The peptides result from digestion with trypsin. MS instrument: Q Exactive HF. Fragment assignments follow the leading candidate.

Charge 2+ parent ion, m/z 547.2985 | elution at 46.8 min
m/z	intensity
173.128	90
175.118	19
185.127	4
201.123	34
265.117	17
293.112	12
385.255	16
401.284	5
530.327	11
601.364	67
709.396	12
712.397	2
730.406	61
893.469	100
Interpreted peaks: 175.118 (y1), 401.284 (y3), 530.327 (y4), 601.364 (y5), 730.406 (y6), 893.469 (y7), 201.123 (b2), 712.397 (y6-H2O), 173.128 (a2), 265.117 (internal YE-CO), 293.112 (internal YE)
Matches:
* SLYEAELLR, firm, 99%
Modifications: none
Molecular formula: C49H80N12O16
Intensity explained: 93%
Bonds covered: 6 of 8
Observed mass: 1092.582 Da